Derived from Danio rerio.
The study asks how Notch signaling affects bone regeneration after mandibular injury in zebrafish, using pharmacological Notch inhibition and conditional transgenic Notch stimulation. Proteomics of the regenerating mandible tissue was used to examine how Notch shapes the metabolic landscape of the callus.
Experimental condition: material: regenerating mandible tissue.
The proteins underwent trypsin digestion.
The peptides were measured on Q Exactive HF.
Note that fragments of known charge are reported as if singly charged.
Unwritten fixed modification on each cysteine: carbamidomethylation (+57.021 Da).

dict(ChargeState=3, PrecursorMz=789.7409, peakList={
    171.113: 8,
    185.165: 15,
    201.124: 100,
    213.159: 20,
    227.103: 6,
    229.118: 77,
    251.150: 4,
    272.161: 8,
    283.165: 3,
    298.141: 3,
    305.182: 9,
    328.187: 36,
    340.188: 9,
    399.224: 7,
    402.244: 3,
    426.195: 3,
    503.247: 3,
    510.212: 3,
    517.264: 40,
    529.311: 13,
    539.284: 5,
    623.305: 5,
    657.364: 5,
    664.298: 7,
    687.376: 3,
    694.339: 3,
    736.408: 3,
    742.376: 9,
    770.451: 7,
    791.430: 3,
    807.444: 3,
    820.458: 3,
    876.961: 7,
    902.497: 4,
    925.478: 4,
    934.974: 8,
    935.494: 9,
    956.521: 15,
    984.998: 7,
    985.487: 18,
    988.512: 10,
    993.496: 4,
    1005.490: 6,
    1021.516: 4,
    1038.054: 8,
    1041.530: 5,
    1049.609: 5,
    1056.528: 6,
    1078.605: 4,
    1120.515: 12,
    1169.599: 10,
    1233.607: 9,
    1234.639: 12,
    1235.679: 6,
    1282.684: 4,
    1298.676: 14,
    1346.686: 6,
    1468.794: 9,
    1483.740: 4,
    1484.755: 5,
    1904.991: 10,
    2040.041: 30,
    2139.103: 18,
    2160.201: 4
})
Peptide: DIVATN(deam)GVIHLIDEVLM(ox)PDSAK 95%
Mods: deamidation on N6 and oxidation on M17
Formula: C103H171N25O36S
Bonds covered: 12 of 21
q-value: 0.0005
Protein: Periostin (postnb, A0A0R4IS83)
Protein's organism: Danio rerio
Order taken from the database: D1-I2, T5-N6, G7-I9, E14-L16, P18-D19, S20-K22
Fragment annotation:
171.11,internal VA
185.17,internal IV-CO
201.12,a2
213.16,internal IV
229.12,b2
251.15,internal IH
272.16,internal VAT
305.18,y3
328.19,b3
399.22,b4
503.25,y9++
517.26,y5
664.30,y6
742.38,y13++
876.96,y16++
925.48,y17-H2O++
985.00,y18++
1005.49,y9
1021.52,b10
1120.52,y10
1169.60,y11-CH4SO
1233.61,y11
1282.68,y12-CH4SO
1346.69,y12
1483.74,y13
1484.76,y13 isotope
1904.99,y18-CH4SO
2040.04,y19
2139.10,y20